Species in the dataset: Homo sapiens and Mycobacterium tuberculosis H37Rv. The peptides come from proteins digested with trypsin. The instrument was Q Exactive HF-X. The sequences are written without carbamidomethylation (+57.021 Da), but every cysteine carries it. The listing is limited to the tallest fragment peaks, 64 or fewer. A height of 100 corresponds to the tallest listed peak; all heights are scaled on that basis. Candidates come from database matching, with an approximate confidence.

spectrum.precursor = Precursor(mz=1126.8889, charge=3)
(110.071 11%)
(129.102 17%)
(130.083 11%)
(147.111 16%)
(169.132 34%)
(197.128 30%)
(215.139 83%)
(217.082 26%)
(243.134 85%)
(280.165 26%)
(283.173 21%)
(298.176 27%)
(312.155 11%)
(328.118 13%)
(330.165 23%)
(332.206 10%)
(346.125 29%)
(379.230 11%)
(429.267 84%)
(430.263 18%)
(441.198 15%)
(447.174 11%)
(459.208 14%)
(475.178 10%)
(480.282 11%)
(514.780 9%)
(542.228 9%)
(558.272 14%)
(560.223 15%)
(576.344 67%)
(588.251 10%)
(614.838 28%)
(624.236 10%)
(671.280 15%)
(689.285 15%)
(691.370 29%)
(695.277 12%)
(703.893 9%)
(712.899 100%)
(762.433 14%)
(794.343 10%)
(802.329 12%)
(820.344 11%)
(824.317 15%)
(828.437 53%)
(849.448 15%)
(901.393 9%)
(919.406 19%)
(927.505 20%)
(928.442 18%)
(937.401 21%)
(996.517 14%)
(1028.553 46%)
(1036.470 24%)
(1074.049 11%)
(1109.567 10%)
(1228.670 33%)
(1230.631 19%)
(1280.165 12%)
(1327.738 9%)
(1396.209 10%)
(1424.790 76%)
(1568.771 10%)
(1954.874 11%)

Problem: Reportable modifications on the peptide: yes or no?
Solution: No.

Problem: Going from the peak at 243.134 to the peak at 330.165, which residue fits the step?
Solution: A residue mass of 87.032, that of serine (S), matches the observed gap of 87.031.

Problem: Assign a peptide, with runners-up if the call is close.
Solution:
  LESEETMVLEAHDAQGDVPVTVTVHDFPGKK (confidence 0.99)

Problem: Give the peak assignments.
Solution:
- imm. H, 110.071
- y1-H2O, 129.102
- y1, 147.111
- internal VP-CO, 169.132
- internal VP, 197.128
- a2, 215.139
- internal ES, 217.082
- b2, 243.134
- y5-NH3²⁺, 280.165
- internal PVT, 298.176
- b3-H2O, 312.155
- b3, 330.165
- internal ESE, 346.125
- b4-H2O, 441.198
- internal SEET, 447.174
- b4, 459.208
- y9²⁺, 514.780
- b5, 588.251
- y11²⁺, 614.838
- y13-H2O²⁺, 703.893
- y13²⁺, 712.899
- y14²⁺, 762.433
- b7-H2O, 802.329
- b7, 820.344
- y7, 828.437
- b8-H2O, 901.393
- b8, 919.406
- y8, 927.505
- y19-H2O²⁺, 996.517
- y9, 1028.553
- y20²⁺, 1074.049
- y21²⁺, 1109.567
- y11, 1228.670
- y23²⁺, 1230.631
- y24²⁺, 1280.165
- y12, 1327.738
- y26²⁺, 1396.209
- y13, 1424.790
- y29²⁺, 1568.771
- b18, 1954.874

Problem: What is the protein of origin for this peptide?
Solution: Complement C3 (C3, P01024, Homo sapiens), residues 36 to 66.

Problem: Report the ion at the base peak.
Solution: m/z 712.899 represents y13²⁺, namely the last 13 residues (PVTVTVHDFPGKK), charge 2+.

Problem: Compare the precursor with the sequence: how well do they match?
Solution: Since the calculated m/z is 1126.8889, the error works out to 0.0 ppm.